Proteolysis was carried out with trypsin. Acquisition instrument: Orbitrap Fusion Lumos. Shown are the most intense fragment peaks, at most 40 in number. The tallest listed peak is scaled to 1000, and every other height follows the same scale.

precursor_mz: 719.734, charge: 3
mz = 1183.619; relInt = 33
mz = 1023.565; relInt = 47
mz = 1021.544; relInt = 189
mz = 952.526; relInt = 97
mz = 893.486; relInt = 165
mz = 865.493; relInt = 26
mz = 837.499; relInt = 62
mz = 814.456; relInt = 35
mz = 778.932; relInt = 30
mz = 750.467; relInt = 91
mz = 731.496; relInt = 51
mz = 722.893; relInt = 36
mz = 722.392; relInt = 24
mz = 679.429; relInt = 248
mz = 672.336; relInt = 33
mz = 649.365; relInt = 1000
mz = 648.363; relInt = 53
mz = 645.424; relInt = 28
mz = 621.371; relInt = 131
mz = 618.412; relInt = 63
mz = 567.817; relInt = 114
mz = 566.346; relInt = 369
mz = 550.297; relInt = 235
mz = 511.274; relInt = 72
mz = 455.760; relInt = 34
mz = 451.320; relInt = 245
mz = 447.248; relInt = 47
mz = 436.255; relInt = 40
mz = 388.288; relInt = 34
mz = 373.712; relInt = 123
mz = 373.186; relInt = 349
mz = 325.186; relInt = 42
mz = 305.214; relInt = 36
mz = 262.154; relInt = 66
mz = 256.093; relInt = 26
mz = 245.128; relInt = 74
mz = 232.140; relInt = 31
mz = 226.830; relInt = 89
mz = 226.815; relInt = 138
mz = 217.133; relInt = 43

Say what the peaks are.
[(451.320, "y(1)"), (566.346, "y(2)"), (679.429, "y(3)"), (750.467, "y(4)"), (837.499, "y(5)"), (952.526, "y(6)"), (1023.565, "y(7)"), (436.255, "b(1)"), (550.297, "b(2)"), (649.365, "b(3)"), (893.486, "b(5)"), (1021.544, "b(6)"), (621.371, "a(3)"), (865.493, "a(5)"), (217.133, "int PF-CO"), (245.128, "int PF"), (373.186, "int PFQ"), (672.336, "int PFQLAD"), (305.214, "intact tag")]

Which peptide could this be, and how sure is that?
- [TMTpro]-MNVPFQLADSALDK[TMTpro] (prob. 99%)

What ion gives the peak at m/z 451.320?
The ion y(1) accounts for m/z 451.320: the last residue (K), charge 1+.

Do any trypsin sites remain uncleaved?
Count: 0.